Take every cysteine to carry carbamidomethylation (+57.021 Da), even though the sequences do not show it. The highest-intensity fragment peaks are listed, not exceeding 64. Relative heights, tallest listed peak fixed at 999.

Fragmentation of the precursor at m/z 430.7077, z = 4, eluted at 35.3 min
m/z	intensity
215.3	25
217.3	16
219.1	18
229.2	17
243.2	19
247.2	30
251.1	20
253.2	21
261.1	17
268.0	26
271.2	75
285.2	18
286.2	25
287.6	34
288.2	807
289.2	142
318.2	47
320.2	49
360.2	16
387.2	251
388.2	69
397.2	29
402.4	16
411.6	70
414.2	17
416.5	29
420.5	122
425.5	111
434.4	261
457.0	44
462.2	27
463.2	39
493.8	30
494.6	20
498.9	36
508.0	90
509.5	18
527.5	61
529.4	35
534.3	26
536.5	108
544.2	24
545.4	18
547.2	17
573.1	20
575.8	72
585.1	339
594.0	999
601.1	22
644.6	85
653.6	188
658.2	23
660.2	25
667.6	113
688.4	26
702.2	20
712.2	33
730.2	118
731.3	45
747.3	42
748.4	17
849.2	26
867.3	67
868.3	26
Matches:
  EREEGEHFGDFVIR (confidence 99%)
Chemical formula: C75H110N22O25; Calculated mass: 1718.8012 Da; Share of listed intensity explained: 74%; Bonds covered: 11 of 13; Observed mass: 1718.802 Da; Order not fixed by the main ion series: E1-R2, I13-R14
Marked peaks:
271.2: y2-NH3+
286.2: b2+
288.2: y2+
387.2: y3+
388.2: y3+ isotope
397.2: b3-H2O+
425.5: b7-H2O++ or b7-NH3++
434.4: b7++
508.0: b8++
534.3: y4+
536.5: b9++
544.2: b4+
585.1: b10-H2O++ or b10-NH3++
594.0: b10++
601.1: b5+
644.6: y11-H2O++ or y11-NH3++
653.6: y11++
667.6: b11++
688.4: y6-H2O+
730.2: b6+
731.3: b6+ isotope
867.3: b7+
868.3: b7+ isotope

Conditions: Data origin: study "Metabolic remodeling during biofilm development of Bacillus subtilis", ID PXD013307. Sample source (organism): Bacillus subtilis subsp. subtilis NCIB 3610 = ATCC 6051 = DSM 10. Sample details: strain: NCIB 3610; material: pellicle biofilm cells; time: 32 h. Digestion was done with trypsin. Fragmentation technique: HCD. The fragment scans are low resolution (about ±0.5 m/z).